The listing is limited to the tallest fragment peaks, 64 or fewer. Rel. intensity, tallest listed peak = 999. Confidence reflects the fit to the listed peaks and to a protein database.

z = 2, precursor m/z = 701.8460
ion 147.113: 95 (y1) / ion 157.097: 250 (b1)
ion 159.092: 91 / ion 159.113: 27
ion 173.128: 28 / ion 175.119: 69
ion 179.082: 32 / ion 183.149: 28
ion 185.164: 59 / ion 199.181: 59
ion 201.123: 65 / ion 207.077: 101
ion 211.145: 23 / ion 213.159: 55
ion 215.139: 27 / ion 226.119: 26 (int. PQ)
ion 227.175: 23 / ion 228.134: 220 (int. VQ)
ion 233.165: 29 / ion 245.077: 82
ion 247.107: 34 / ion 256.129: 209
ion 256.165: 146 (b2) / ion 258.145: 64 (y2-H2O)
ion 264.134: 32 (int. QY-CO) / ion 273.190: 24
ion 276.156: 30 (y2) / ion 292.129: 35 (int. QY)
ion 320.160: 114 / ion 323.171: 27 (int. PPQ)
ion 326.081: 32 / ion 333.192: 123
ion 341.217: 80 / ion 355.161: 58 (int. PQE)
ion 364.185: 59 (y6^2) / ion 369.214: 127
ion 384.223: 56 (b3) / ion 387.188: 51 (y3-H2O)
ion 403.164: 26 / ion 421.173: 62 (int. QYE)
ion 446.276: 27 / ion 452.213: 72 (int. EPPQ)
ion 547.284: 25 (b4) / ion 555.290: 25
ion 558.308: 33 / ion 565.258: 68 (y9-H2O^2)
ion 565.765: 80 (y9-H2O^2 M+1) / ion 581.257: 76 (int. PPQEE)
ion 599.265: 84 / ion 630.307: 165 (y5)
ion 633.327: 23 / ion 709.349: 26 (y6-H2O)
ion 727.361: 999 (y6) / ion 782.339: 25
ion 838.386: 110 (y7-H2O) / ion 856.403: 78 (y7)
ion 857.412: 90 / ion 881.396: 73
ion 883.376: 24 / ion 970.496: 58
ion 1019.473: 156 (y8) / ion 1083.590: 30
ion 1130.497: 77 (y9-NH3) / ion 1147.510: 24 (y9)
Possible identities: {"(carb)-LVQYEPPQEEK": "90%"}
Formula: C62H95N15O22 | Theoretical neutral mass: 1401.6776 Da | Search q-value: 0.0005 | From protein: RCG31143 (Mycbp, A6IS38) | Order not shown by the fragments: P7-E9

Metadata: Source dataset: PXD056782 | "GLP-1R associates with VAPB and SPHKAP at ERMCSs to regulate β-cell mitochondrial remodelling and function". The analysed material came from Rattus norvegicus. Conditions of this sample: material: beta cell line (insulinoma cells); extract: anti-FLAG co-immunoprecipitate, on-bead tryptic digest. Protease for the digest: trypsin. The measurements used Q Exactive as the mass spectrometer and HCD for fragmentation.